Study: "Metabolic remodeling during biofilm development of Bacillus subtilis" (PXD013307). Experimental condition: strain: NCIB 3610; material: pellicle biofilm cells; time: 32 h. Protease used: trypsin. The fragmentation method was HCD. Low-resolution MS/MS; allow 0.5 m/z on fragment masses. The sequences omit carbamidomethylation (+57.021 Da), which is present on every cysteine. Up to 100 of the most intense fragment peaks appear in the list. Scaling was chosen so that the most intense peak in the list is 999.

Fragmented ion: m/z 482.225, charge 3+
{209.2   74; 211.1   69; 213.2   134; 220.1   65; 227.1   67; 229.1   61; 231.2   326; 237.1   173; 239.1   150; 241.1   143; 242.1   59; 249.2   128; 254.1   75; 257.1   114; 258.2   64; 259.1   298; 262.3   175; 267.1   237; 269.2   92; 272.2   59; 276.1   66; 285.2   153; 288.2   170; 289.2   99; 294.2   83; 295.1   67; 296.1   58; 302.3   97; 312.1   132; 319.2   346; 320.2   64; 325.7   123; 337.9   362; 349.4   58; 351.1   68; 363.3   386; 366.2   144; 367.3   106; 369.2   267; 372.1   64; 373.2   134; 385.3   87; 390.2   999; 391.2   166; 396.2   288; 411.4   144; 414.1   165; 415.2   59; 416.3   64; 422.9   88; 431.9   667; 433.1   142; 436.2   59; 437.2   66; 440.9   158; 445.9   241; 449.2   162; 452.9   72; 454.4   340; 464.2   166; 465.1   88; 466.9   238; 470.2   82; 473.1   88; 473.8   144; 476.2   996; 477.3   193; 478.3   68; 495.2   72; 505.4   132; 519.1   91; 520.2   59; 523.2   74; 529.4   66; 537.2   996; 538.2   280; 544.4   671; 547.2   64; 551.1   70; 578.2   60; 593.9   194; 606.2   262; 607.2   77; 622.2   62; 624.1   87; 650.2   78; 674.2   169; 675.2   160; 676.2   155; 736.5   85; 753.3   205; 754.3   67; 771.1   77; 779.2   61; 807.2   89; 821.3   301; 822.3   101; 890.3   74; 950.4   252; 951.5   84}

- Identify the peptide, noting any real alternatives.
  EEVHEFHFAGSR
Certainty: very high

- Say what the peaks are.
  231.2 = a2; 241.1 = b2-H2O; 259.1 = b2; 262.3 = y2; 319.2 = y3; 337.9 = y6++; 363.3 = y9+++; 373.2 = y4-NH3; 390.2 = y4; 391.2 = y4 isotope; 411.4 = y7++; 454.4 = b7++; 495.2 = b4; 537.2 = y5; 538.2 = y5 isotope; 544.4 = y9++; 593.9 = y10++; 606.2 = b5-H2O; 607.2 = b5-H2O isotope; 821.3 = y7; 822.3 = y7 isotope; 950.4 = y8; 951.5 = y8 isotope